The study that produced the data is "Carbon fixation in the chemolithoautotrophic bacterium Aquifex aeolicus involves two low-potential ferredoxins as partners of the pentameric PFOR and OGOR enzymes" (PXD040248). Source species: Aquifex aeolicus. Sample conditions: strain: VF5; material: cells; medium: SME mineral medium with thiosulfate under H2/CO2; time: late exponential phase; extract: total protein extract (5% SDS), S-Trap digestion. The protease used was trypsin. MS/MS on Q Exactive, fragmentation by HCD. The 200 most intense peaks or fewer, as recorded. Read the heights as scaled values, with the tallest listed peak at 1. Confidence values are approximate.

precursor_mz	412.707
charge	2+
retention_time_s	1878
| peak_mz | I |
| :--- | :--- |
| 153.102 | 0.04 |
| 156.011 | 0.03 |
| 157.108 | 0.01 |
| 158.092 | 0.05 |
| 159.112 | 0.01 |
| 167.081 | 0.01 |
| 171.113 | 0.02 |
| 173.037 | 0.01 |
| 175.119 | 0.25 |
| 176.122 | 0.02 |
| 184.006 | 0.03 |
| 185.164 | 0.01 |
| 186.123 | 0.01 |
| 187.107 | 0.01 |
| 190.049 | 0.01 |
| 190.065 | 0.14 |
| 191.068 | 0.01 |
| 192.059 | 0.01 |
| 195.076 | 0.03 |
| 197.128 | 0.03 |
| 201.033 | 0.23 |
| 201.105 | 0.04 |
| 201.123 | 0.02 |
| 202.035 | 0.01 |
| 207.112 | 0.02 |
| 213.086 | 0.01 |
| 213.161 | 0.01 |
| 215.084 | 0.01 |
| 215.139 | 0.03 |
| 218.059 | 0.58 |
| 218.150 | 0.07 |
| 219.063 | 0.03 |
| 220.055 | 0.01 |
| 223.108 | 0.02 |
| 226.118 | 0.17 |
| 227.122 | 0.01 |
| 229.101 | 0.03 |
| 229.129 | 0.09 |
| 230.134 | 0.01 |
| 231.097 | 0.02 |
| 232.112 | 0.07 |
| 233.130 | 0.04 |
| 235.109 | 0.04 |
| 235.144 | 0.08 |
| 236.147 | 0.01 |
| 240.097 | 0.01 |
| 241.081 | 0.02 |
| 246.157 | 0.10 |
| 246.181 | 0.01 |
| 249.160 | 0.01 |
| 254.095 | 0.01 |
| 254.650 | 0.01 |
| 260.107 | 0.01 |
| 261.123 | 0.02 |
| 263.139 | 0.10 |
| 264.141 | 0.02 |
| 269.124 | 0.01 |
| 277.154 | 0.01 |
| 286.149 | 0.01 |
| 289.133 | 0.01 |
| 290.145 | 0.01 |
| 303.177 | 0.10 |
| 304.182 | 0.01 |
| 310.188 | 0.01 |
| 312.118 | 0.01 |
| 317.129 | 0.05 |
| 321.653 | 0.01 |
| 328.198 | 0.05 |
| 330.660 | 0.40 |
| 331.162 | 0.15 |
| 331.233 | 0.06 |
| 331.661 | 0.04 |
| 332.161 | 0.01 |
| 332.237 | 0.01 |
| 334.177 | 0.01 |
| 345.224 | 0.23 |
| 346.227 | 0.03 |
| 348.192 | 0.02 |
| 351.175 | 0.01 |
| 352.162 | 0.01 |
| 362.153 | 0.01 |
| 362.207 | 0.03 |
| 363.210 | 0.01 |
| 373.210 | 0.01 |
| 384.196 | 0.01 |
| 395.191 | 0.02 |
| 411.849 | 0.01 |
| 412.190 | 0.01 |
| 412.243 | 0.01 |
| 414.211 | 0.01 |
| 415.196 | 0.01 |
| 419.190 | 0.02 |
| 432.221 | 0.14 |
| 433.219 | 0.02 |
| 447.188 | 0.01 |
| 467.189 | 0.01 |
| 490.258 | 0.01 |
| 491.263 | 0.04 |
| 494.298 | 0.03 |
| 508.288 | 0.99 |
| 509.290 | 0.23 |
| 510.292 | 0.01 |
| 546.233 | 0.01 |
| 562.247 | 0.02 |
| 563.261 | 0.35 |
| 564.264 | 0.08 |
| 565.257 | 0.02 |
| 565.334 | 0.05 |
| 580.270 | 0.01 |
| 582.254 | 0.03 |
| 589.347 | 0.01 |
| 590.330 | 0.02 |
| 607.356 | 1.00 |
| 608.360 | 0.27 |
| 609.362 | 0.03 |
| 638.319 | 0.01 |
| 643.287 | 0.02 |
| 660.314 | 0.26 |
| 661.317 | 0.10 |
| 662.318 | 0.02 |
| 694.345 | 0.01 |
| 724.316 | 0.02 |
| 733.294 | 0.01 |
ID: GC[+57.0215]VYVAR
Assignment confidence: confident
Other contenders: none in contention
Monoisotopic mass: 823.4011 Da
Backbone bonds with an ion: 6 of 6
Peptide ends: one end was not made by the enzyme
Peak labels:
175.119,y1 +R
246.157,y2 +A
345.224,y3 +V
508.288,y4 +Y
254.650,y4++
607.356,y5 +V
384.196,y6++ +C[+57.0215]
218.059,b2 +GC[+57.0215]
317.129,b3 +V
157.108,y1-H2O
158.092,y1-NH3
229.129,y2-NH3
328.198,y3-NH3
491.263,y4-NH3
590.330,y5-NH3
190.065,a2
289.133,a3
171.113,internal VA
232.112,internal C[+57.0215]V-CO
235.144,internal VY-CO
260.107,internal C[+57.0215]V
263.139,internal VY
334.177,internal YVA
362.207,internal VYV
176.122,y1 13C
191.068,a2 13C
219.063,b2 13C
230.134,y2-NH3 13C
236.147,internal VY-CO 13C
264.141,internal VY 13C
346.227,y3 13C
363.210,internal VYV 13C
509.290,y4 13C
510.292,y4 13C2
608.360,y5 13C
609.362,y5 13C2